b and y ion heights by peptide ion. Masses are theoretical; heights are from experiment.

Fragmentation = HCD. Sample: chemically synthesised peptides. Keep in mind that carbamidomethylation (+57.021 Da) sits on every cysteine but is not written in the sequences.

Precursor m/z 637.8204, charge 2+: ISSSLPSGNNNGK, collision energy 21
<peaks>
peak 787.369 I=10000 y(8),
peak 488.271 I=2700 b(5),
peak 375.187 I=1429 b(4),
peak 537.762 I=585 y(11)^2,
peak 394.188 I=529 y(8)^2,
peak 201.123 I=495 b(2),
peak 1074.517 I=470 y(11),
peak 900.453 I=390 y(9),
peak 581.278 I=347 y(12)^2,
peak 987.485 I=276 y(10),
peak 690.317 I=266 y(7),
peak 1161.549 I=180 y(12),
peak 603.284 I=176 y(6),
peak 450.730 I=161 y(9)^2,
peak 288.155 I=159 b(3),
peak 204.134 I=73 y(2),
peak 585.324 I=54 b(6),
peak 318.177 I=52 y(3),
peak 432.220 I=52 y(4),
peak 546.263 I=51 y(5),
peak 672.356 I=37 b(7),
peak 494.246 I=36 y(10)^2,
peak 1071.506 I=29 b(11),
peak 147.113 I=24 y(1),
peak 1128.528 I=19 b(12),
peak 843.421 I=15 b(9),
peak 957.464 I=14 b(10),
peak 729.378 I=12 b(8)
</peaks>

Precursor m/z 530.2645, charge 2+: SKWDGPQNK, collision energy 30
<peaks>
peak 844.395 I=10000 y(7),
peak 543.289 I=5361 y(5),
peak 216.134 I=5122 b(2),
peak 658.315 I=4124 y(6),
peak 147.113 I=2539 y(1),
peak 402.214 I=1997 b(3),
peak 517.241 I=1517 b(4),
peak 261.156 I=1472 y(2),
peak 486.749 I=1388 y(8)^2,
peak 486.267 I=1122 y(4),
peak 799.373 I=336 b(7)
</peaks>

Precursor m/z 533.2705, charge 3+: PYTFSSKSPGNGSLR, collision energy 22
<peaks>
peak 669.344 I=10000 y(13)^2,
peak 261.123 I=3601 b(2),
peak 618.820 I=3188 y(12)^2,
peak 750.876 I=3140 y(14)^2,
peak 350.690 I=2101 y(7)^2,
peak 545.286 I=1849 y(11)^2,
peak 394.206 I=1377 y(8)^2,
peak 362.171 I=1182 b(3),
peak 700.374 I=1181 y(7),
peak 449.719 I=895 b(8)^2,
peak 501.770 I=818 y(10)^2,
peak 787.406 I=747 y(8),
peak 811.398 I=712 b(7),
peak 546.299 I=626 y(5),
peak 603.321 I=615 y(6),
peak 898.430 I=553 b(8),
peak 458.254 I=445 y(9)^2,
peak 509.239 I=434 b(4),
peak 498.245 I=328 b(9)^2,
peak 175.119 I=239 y(1),
peak 432.257 I=222 y(4)
</peaks>

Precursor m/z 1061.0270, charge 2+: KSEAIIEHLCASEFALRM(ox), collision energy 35
<peaks>
peak 529.298 I=10000 b(5),
peak 416.214 I=5244 b(4),
peak 908.484 I=4609 b(8),
peak 642.382 I=4282 b(6),
peak 1100.486 I=3486 y(9),
peak 1021.568 I=3416 b(9),
peak 771.425 I=3174 b(7),
peak 511.287 I=2844 b(9)^2,
peak 1213.570 I=2495 y(10),
peak 345.177 I=2080 b(3),
peak 216.134 I=1779 b(2),
peak 940.456 I=1720 y(8),
peak 653.344 I=1652 y(5),
peak 1350.629 I=1599 y(11),
peak 166.053 I=1487 y(1),
peak 675.818 I=1236 y(11)^2,
peak 322.154 I=1103 y(2),
peak 1479.672 I=1063 y(12),
peak 1181.598 I=1063 b(10),
peak 869.419 I=861 y(7),
peak 996.979 I=760 y(17)^2,
peak 978.504 I=746 b(17)^2,
peak 506.276 I=702 y(4),
peak 953.464 I=692 y(16)^2,
peak 808.393 I=668 b(14)^2,
peak 843.911 I=568 b(15)^2,
peak 782.387 I=485 y(6)
</peaks>

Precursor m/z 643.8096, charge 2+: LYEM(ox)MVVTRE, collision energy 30
<peaks>
peak 504.278 I=10000 y(4),
peak 734.387 I=7983 y(6),
peak 1010.465 I=7925 y(8),
peak 603.346 I=6934 y(5),
peak 277.155 I=5947 b(2),
peak 405.209 I=5630 y(3),
peak 881.422 I=4861 y(7),
peak 406.197 I=2510 b(3),
peak 882.410 I=2085 b(7),
peak 587.268 I=1577 y(9)^2,
peak 304.162 I=1572 y(2),
peak 1173.528 I=1388 y(9),
peak 553.233 I=1333 b(4),
peak 505.736 I=1305 y(8)^2,
peak 441.215 I=1132 y(7)^2,
peak 148.060 I=648 y(1),
peak 684.273 I=551 b(5),
peak 570.283 I=549 b(9)^2,
peak 367.697 I=183 y(6)^2,
peak 1139.559 I=148 b(9)
</peaks>

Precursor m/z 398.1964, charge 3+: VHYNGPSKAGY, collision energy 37
<peaks>
peak 237.135 I=10000 b(2),
peak 525.267 I=5234 y(5),
peak 400.198 I=3940 b(3),
peak 182.081 I=3435 y(1),
peak 438.235 I=2072 y(4),
peak 311.663 I=1620 y(6)^2,
peak 239.103 I=1305 y(2),
peak 571.262 I=1010 b(5),
peak 622.320 I=672 y(6),
peak 514.241 I=602 b(4),
peak 310.140 I=576 y(3),
peak 257.624 I=196 b(4)^2,
peak 755.347 I=163 b(7),
peak 668.315 I=124 b(6),
peak 679.341 I=76 y(7)
</peaks>

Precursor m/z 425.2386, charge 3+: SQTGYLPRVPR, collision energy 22
<peaks>
peak 529.809 I=10000 y(9)^2,
peak 479.285 I=2146 y(8)^2,
peak 216.098 I=1554 b(2),
peak 317.146 I=179 b(3),
peak 369.243 I=172 y(6)^2,
peak 450.774 I=172 y(7)^2,
peak 593.838 I=117 y(10)^2,
peak 312.701 I=88 y(5)^2,
peak 175.119 I=21 y(1),
peak 272.172 I=19 y(2),
peak 624.394 I=12 y(5),
peak 371.240 I=11 y(3),
peak 374.167 I=9 b(4)
</peaks>

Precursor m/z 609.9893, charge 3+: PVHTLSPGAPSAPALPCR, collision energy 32
<peaks>
peak 713.376 I=10000 y(6),
peak 860.462 I=3601 b(9),
peak 357.192 I=2844 y(6)^2,
peak 432.202 I=2600 y(3),
peak 635.351 I=1680 b(6),
peak 871.445 I=1440 y(8),
peak 616.324 I=1382 y(5),
peak 545.286 I=1342 y(4),
peak 968.498 I=1300 y(9),
peak 484.753 I=1106 y(9)^2,
peak 789.425 I=1088 b(8),
peak 784.413 I=1060 y(7),
peak 430.735 I=771 b(9)^2,
peak 548.319 I=646 b(5),
peak 395.216 I=641 b(8)^2,
peak 1115.584 I=496 b(12),
peak 479.261 I=489 b(10)^2,
peak 435.235 I=454 b(4),
peak 175.119 I=345 y(1),
peak 392.710 I=335 y(7)^2,
peak 334.187 I=324 b(3),
peak 732.404 I=305 b(7),
peak 522.777 I=262 b(11)^2,
peak 1044.547 I=170 b(11),
peak 216.605 I=168 y(3)^2,
peak 197.128 I=157 b(2),
peak 957.515 I=149 b(10),
peak 597.308 I=136 y(12)^2,
peak 335.150 I=125 y(2),
peak 816.420 I=112 y(16)^2,
peak 318.179 I=69 b(6)^2
</peaks>

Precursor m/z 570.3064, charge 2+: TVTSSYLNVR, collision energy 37
<peaks>
peak 939.489 I=10000 y(8),
peak 201.123 I=4253 b(2),
peak 838.442 I=3586 y(7),
peak 751.410 I=3137 y(6),
peak 664.378 I=1830 y(5),
peak 501.314 I=1768 y(4),
peak 175.119 I=1453 y(1),
peak 388.230 I=988 y(3),
peak 302.171 I=473 b(3),
peak 274.187 I=468 y(2),
peak 1038.558 I=96 y(9),
peak 332.692 I=59 y(5)^2,
peak 376.208 I=20 y(6)^2
</peaks>

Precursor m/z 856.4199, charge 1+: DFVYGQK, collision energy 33
<peaks>
peak 263.103 I=10000 b(2),
peak 495.256 I=9614 y(4),
peak 332.193 I=8345 y(3),
peak 362.171 I=6836 b(3),
peak 594.325 I=1975 y(5),
peak 147.113 I=1891 y(1),
peak 275.171 I=1735 y(2),
peak 741.393 I=1015 y(6),
peak 582.256 I=750 b(5),
peak 525.234 I=592 b(4),
peak 710.314 I=228 b(6)
</peaks>